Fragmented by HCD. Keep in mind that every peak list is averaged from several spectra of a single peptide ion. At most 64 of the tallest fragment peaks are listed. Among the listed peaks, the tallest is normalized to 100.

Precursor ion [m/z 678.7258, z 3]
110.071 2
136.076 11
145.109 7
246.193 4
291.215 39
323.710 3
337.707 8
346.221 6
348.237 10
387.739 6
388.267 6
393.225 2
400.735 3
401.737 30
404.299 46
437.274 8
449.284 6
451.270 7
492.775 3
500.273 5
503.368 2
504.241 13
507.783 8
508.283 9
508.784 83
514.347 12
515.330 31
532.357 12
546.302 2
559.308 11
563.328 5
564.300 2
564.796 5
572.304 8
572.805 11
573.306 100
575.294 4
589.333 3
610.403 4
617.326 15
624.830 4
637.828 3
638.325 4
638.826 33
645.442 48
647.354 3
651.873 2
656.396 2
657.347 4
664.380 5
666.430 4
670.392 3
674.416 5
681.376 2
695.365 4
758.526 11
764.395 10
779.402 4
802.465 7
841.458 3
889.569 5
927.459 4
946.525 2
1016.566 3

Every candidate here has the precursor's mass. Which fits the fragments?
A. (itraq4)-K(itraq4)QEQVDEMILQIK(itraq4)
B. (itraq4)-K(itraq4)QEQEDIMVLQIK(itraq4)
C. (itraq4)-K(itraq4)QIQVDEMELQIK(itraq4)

A, peptide (itraq4)-K(itraq4)QEQVDEMILQIK(itraq4). Matched fragment ions of the b and y series: 15 for A, 9 for B and 8 for C.

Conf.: almost certain, 99%
Peak assignments: 145.109 is tag ion; 291.215 is y1; 337.707 is b3 2+; 393.225 is b4-NH3 2+; 401.737 is b4 2+; 404.299 is y2; 451.270 is b5 2+; 500.273 is b6-NH3 2+; 508.784 is b6 2+; 514.347 is y3-H2O; 515.330 is y3-NH3; 532.357 is y3; 564.300 is b7-H2O 2+; 564.796 is b7-NH3 2+; 573.306 is b7 2+; 638.826 is b8 2+; 645.442 is y4; 656.396 is b3-H2O; 695.365 is b9 2+; 758.526 is y5; 802.465 is b4; 889.569 is y6; 1016.566 is b6